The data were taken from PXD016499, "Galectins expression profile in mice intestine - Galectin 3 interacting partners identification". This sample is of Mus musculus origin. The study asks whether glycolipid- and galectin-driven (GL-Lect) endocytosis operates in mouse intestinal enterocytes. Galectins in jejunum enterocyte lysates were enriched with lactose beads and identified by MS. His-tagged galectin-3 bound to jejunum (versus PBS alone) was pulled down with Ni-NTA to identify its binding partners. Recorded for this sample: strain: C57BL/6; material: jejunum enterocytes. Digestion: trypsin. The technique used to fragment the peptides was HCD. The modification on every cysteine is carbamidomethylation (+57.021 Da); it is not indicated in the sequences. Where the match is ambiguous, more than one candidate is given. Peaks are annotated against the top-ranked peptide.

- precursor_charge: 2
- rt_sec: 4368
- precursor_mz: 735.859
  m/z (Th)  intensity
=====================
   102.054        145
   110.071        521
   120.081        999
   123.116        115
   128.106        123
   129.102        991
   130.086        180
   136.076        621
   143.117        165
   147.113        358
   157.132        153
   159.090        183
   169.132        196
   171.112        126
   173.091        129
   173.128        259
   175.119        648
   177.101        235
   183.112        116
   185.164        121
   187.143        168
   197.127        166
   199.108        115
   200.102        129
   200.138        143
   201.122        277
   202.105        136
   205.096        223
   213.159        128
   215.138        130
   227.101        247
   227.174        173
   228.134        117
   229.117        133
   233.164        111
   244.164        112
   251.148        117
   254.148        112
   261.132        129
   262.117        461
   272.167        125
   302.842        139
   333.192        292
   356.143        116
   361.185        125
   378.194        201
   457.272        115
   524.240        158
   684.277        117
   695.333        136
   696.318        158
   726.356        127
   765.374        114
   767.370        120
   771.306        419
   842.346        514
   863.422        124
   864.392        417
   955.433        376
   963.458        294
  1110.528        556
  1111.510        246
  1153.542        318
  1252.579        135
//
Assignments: 147.113 is y1+ | 378.194 is y4+ | 864.392 is y8+ | 963.458 is y9+ | 1110.528 is y10+ | 205.096 is b2+ | 262.117 is b3+ | 361.185 is b4+ | 129.102 is y1-H2O+ | 130.086 is y1-NH3+ | 177.101 is a2+ | 333.192 is a4+ | 102.054 is imm. E | 120.081 is imm. F
Interpretation: GFGVFVEEVESGSK
ID confidence: 99%
Modified residues: none | Molecular formula: C66H99N15O23 | Theoretical neutral mass: 1469.7038 Da | Share of listed intensity explained: 36% | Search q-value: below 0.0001 | Species: Mus musculus | Observed mass: 1469.703 Da | Stretches of unproven order: G1-F2, E7-E10, S11-S13
Apparently also in the isolation window: VTWAHPEFGQVLASCSFDR, 3+, precursor 736.35. Ions: 175.119 is y1+ | 201.122 is b2+ | 524.240 is y4+ | 684.277 is y5+ | 771.306 is y6+ | 842.346 is y7+ | 1153.542 is b10+